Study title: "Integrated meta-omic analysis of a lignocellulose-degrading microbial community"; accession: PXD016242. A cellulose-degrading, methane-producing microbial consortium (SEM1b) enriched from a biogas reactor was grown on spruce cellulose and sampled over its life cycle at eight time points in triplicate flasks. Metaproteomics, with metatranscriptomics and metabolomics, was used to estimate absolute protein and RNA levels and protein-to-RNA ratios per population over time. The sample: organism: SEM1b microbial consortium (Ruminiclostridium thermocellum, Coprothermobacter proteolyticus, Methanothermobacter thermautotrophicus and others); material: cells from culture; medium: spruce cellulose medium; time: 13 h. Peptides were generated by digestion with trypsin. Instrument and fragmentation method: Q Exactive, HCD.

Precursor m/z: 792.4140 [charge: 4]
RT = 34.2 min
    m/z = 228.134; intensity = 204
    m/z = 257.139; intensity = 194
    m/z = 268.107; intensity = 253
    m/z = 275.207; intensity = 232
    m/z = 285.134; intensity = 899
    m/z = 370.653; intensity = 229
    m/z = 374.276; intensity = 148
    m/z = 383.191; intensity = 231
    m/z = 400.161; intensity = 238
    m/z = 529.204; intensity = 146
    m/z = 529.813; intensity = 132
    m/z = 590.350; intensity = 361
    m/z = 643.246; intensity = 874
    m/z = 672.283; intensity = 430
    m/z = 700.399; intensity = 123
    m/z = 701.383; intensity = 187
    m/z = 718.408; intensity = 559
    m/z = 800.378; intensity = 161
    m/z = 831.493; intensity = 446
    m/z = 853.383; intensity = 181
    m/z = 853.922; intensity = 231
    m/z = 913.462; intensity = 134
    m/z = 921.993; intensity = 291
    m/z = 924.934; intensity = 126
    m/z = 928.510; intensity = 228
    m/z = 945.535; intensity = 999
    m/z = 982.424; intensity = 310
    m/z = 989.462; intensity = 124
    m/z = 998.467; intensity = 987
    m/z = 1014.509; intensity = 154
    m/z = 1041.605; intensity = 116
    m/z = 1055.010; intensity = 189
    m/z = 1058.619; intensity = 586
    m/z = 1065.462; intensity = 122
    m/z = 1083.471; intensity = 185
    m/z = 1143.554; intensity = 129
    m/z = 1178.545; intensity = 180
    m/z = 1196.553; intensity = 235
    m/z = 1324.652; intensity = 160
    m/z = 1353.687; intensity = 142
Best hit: FHDENPLETLKPVADSSDILNIQSEVKK - 99%
Modified residues: none
Elemental formula: C139H224N36O48
Calculated monoisotopic mass: 3165.6194 Da
Matched intensity: 86%
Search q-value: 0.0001
Organism: Acetivibrio thermocellus
Measured neutral mass: 3165.627 Da
Interpreted peaks:
275.207,y2
374.276,y3
590.350,y5
718.408,y6
831.493,y7
945.535,y8
1058.619,y9
529.813,y9 2+
921.993,y17 2+
285.134,b2
400.161,b3
529.204,b4
643.246,b5
370.653,b6 2+
853.383,b7
982.424,b8
1083.471,b9
1196.553,b10
1324.652,b11
853.922,b15 2+
998.467,b18 2+
1055.010,b19 2+
700.399,y6-H2O
701.383,y6-NH3
928.510,y8-NH3
1065.462,b9-H2O
1178.545,b10-H2O
989.462,b18-H2O 2+
257.139,a2
228.134,internal LN
383.191,internal PVAD